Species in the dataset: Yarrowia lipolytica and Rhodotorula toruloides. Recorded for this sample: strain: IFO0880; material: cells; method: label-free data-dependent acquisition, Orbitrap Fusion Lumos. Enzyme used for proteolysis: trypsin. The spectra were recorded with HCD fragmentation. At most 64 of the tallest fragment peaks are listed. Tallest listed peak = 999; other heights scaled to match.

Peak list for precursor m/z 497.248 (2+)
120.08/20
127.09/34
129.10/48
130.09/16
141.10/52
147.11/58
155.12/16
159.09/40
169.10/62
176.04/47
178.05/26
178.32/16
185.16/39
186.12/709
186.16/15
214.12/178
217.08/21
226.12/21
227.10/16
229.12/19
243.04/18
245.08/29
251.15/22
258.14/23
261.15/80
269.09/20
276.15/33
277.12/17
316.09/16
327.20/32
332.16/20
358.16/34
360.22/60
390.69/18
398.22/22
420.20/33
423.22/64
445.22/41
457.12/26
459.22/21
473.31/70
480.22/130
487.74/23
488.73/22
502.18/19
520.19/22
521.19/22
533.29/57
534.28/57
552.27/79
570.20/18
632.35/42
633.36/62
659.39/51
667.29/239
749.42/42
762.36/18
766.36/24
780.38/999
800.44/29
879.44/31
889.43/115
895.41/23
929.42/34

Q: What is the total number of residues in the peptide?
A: Residues: 8.

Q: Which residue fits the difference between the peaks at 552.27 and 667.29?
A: Subtraction gives 115.02, which matches the residue mass of aspartate (D) (115.03).

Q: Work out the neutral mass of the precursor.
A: 992.481 Da = 2 × (m/z − 1.00728).

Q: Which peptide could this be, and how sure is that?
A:
#1 NVLDEFEK	99%

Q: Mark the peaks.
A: immonium F (120.08), y1-H2O (129.10), y1-NH3 (130.09), y1 (147.11), a2 (186.12), b2 (214.12), int DE-CO (217.08), int LD (229.12), int DE (245.08), y2-H2O (258.14), y2 (276.15), int EF (277.12), b3 (327.20), int LDE (358.16), y6++ (390.69), y3 (423.22), precursor-NH3++ (488.73), int DEFE (521.19), y4 (552.27), y5 (667.29), y6-H2O (762.36), y6 (780.38), y7 (879.44)

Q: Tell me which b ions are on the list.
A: b2 and b3.

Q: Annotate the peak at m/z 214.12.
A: Ion b2 is the peak at m/z 214.12: the first 2 residues (NV), charge 1+.

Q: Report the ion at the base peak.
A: The signal at m/z 780.38 corresponds to y6, namely the last 6 residues (LDEFEK), charge 1+.

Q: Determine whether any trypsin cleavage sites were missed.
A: No.